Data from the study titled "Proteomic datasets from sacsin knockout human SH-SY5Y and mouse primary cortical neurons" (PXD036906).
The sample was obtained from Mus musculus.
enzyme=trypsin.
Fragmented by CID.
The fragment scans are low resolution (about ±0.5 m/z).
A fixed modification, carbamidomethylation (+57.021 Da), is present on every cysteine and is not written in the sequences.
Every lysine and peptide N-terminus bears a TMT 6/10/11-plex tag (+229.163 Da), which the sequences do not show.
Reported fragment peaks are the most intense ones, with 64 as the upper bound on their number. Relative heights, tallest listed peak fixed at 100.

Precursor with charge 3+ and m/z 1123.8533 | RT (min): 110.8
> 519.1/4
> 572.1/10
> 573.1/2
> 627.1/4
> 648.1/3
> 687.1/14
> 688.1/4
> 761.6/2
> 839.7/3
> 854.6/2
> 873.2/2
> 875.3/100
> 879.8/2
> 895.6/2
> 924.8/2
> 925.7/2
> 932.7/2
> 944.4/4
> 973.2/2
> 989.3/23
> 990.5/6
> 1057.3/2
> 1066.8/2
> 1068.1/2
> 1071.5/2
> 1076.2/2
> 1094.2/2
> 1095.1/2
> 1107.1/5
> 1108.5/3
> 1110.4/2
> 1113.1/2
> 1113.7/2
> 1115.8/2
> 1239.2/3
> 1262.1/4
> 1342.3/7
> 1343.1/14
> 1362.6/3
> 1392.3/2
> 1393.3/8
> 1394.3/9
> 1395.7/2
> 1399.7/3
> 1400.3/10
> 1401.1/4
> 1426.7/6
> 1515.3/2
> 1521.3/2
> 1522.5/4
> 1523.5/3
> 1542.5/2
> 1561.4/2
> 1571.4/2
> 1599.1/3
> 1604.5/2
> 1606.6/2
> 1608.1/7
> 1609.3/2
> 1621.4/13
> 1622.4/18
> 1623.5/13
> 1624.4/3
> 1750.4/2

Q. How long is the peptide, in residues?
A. 26 amino acid residues.

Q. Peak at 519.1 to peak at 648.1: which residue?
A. Subtraction gives 129.0, which matches the residue mass of glutamate (E) (129.0).

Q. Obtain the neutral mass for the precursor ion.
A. Subtract 1.00728 from the m/z and multiply the result by 3: 3368.538 Da.

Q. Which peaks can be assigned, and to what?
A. 519.1 y4; 648.1 y5; 1521.3 y12; 875.3 y14 2+; 989.3 y16 2+; 1399.7 y23 2+; 572.1 b3; 687.1 b4; 873.2 b5; 944.4 b6; 1107.1 b7; 1393.3 b10; 1621.4 b12; 1057.3 b16-H2O 2+; 573.1 b3 M+1; 688.1 b4 M+1

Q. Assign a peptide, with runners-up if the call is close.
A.
  LNDDWAYGNDLDARPWDFQAEECALR | firm

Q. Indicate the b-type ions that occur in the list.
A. b3, b4, b5, b6, b7, b10 and b12.

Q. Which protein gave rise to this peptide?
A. Striatin-interacting protein 1 (Strip1, Q8C079), residues 747 to 772.

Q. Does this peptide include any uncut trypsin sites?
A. None were missed.